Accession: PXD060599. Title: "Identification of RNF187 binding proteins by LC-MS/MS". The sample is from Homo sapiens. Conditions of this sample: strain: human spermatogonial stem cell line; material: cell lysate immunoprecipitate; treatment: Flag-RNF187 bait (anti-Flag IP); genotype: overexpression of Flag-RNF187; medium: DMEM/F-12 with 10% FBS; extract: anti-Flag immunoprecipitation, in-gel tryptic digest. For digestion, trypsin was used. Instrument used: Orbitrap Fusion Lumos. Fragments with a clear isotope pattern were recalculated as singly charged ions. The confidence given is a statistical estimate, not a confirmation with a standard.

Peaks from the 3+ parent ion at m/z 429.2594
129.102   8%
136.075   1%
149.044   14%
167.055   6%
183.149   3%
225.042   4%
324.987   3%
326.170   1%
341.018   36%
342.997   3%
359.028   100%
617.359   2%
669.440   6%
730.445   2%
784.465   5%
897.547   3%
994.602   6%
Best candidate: YKPLDLRPK(fo)K
Assignment confidence: 40%
Measured neutral mass: 1284.756 Da
Peak annotations: 669.440 is y5 | 784.465 is y6 | 897.547 is y7 | 994.602 is y8 | 129.102 is y1-H2O | 136.075 is immonium Y